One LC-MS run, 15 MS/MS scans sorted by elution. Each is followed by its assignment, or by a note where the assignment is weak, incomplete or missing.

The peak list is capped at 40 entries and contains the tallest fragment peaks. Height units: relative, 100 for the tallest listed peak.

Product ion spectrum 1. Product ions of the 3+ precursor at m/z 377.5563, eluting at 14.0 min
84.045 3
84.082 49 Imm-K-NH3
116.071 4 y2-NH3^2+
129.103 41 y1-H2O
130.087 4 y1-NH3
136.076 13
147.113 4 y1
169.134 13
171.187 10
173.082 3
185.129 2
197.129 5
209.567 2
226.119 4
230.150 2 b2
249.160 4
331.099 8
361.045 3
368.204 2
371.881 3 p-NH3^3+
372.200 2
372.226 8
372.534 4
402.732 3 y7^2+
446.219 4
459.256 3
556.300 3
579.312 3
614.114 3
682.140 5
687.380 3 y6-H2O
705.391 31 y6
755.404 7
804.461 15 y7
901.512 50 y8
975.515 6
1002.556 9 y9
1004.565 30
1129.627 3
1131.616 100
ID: KTPVSDRVTK (near certain)

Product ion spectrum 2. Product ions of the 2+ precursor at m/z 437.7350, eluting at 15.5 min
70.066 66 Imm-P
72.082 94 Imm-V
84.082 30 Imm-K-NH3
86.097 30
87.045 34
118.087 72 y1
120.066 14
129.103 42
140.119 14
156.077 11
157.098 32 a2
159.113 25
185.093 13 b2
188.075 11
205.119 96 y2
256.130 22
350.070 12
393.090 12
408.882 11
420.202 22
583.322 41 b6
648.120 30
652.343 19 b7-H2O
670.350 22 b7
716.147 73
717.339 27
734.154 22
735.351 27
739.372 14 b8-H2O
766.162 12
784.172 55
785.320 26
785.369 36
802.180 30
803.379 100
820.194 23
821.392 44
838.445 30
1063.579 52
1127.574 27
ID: SPKAQASSV (likely)

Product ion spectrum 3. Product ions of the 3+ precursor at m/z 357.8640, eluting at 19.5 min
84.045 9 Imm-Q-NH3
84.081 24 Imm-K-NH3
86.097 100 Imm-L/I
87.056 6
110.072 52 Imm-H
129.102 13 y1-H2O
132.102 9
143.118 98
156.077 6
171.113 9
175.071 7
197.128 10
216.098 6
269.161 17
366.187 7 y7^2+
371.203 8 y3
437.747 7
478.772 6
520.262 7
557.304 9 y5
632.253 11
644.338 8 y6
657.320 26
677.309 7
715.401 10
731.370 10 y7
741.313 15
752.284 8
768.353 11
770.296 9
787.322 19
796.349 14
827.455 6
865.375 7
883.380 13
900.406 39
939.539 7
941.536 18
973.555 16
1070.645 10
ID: QLVSSSVHSK (very likely)

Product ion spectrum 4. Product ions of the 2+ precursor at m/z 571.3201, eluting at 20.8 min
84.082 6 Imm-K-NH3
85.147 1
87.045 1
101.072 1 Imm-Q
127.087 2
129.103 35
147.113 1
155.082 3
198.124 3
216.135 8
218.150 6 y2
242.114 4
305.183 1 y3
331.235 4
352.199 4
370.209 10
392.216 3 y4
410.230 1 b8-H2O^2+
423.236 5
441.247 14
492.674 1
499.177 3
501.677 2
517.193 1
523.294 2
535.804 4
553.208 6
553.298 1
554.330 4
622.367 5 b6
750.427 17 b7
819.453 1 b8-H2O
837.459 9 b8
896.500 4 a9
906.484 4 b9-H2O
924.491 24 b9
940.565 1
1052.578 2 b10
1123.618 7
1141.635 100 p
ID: SPRAPLQSSKA (near certain)

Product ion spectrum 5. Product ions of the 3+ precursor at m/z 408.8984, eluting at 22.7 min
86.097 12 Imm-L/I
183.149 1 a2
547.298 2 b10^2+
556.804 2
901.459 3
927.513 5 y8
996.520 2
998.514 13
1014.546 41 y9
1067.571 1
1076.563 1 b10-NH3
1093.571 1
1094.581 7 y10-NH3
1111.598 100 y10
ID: LPSSTGRRHTL (very likely)

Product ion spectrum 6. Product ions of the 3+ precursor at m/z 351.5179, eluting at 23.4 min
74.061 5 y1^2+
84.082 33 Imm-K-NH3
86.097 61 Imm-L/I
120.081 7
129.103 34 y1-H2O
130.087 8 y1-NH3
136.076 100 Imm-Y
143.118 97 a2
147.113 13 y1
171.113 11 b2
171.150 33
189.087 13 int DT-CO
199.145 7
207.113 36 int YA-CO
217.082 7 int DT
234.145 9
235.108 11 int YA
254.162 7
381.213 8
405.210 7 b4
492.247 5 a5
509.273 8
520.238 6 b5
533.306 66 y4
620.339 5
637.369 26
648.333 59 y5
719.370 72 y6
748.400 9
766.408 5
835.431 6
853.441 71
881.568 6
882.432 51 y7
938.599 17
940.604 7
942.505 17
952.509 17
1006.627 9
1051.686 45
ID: GLYADTREK (near certain)
Likely interfering peptide: VVSEKQFSK, 3+, precursor 351.20. Ions: 199.15 -> b2, 234.15 -> y2, 381.21 -> y3, 509.27 -> y4, 637.37 -> y5, 766.41 -> y6, 853.44 -> y7, 952.51 -> y8

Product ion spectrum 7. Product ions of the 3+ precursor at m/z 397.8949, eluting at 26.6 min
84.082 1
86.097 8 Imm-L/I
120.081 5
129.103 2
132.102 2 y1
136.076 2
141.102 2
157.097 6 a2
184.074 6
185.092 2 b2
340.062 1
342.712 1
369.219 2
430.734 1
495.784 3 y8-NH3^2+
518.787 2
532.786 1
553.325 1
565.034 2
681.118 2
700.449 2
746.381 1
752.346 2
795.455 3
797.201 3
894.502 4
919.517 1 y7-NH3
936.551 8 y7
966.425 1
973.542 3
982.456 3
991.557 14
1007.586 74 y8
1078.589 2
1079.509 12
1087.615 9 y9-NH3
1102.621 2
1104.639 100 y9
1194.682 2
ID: SPANQRRHLL (very likely)

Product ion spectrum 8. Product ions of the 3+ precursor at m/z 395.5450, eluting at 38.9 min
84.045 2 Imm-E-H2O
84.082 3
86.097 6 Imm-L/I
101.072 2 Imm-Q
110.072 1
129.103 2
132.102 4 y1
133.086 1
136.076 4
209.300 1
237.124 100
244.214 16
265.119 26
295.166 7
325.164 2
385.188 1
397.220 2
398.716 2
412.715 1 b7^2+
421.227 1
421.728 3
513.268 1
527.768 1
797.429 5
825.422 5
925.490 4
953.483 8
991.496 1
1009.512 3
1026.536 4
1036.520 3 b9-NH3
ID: RPRPEGMQTL (toss-up)

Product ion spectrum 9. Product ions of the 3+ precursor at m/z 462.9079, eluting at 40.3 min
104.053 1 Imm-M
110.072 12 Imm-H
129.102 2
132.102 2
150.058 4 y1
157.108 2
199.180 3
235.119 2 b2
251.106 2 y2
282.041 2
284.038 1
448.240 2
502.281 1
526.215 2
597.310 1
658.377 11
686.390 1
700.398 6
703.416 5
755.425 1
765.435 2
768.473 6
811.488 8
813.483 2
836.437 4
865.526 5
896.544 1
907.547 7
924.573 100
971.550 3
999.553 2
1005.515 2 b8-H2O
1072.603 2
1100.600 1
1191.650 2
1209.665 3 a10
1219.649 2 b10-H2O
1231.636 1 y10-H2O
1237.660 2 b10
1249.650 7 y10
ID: HPYGHRKFITM (very likely)

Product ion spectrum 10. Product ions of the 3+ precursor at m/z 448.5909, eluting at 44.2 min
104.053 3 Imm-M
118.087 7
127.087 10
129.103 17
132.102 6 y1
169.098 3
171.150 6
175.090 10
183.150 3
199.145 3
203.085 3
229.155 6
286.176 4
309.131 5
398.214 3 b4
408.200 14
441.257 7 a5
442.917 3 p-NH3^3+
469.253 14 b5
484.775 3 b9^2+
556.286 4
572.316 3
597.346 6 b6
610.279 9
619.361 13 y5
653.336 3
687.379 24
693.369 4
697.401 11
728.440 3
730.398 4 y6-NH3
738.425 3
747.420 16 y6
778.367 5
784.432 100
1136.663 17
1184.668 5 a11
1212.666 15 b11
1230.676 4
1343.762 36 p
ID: RPSGAKQSRLML (near certain)

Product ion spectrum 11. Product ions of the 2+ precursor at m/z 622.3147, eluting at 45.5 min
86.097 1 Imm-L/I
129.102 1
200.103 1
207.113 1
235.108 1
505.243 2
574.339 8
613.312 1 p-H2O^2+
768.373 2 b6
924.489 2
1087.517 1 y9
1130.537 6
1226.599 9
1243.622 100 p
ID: RPQDRDNMVL (toss-up)

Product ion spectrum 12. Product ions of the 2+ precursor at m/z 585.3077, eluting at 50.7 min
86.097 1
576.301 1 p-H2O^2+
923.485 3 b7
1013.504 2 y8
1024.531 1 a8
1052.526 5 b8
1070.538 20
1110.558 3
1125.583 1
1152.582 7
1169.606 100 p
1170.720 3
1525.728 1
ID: RPRPTWEEV (very likely)

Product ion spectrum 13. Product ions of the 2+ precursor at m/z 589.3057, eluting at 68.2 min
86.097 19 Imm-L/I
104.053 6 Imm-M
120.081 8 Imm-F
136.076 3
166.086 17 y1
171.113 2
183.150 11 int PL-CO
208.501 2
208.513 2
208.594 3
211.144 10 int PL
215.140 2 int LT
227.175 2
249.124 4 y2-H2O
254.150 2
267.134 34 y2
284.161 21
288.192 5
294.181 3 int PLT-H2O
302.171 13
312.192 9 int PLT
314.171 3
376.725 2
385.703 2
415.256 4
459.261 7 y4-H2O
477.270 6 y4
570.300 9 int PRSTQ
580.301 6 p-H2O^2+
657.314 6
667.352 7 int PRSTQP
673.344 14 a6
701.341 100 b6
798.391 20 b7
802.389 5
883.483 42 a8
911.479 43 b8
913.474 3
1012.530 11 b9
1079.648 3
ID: MPRSTQPLTF (very likely)

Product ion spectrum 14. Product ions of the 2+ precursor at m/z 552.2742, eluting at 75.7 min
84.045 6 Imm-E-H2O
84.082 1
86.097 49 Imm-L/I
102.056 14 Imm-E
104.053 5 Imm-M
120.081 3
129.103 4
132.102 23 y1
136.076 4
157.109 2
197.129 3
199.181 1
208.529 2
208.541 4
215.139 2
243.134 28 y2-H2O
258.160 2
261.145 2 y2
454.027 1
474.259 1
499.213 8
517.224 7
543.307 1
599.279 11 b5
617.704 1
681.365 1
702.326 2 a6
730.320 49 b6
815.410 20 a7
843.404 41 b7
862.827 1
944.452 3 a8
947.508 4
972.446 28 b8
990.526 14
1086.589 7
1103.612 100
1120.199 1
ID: RPSEEMLEL (near certain)

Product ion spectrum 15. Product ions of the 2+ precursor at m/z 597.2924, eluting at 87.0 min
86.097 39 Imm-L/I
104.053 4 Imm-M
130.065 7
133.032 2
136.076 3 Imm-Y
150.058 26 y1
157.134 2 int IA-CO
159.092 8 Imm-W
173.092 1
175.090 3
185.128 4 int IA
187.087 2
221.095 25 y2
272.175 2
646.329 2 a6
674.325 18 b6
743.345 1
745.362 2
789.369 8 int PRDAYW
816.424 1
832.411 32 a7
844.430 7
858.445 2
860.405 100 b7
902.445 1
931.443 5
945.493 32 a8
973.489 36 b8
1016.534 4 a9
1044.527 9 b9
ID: APRDAYWIAM (very likely)

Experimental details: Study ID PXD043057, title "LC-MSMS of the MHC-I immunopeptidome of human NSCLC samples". The sample comes from Homo sapiens. Experimental condition: material: lung tumor tissue; clinical group: non-small cell lung carcinoma; extract: MHC class I immunoprecipitation (W6/32), eluted peptides. Take into account that no protease digestion was applied to these peptides. Measurements were performed with orbitrap as the instrument.